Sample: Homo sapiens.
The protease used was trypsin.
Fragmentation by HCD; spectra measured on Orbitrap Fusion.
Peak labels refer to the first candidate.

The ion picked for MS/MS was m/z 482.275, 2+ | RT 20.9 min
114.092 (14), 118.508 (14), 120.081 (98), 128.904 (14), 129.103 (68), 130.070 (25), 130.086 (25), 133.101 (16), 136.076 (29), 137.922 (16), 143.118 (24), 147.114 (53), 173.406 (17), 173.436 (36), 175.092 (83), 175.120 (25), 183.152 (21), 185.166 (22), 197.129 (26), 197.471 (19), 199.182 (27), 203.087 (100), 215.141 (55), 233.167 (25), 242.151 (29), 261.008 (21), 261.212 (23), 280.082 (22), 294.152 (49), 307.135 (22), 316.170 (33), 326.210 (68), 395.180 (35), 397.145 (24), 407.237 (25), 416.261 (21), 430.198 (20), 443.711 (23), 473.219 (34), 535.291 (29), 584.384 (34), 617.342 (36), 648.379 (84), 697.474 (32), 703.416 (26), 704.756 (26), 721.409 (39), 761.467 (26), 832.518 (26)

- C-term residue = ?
  Lysine, symbol K.

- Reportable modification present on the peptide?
  Yes (oxidation on M7).

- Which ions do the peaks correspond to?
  {"129.103": "y1-H2O", "130.086": "y1-NH3", "147.114": "y1", "175.092": "a2", "203.087": "b2", "294.152": "y2", "316.170": "b3", "407.237": "y3", "535.291": "y4", "584.384": "y5-CH4SO", "648.379": "y5", "761.467": "y6"}

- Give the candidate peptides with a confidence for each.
  MAILQIM[Oxidation]K [very strong]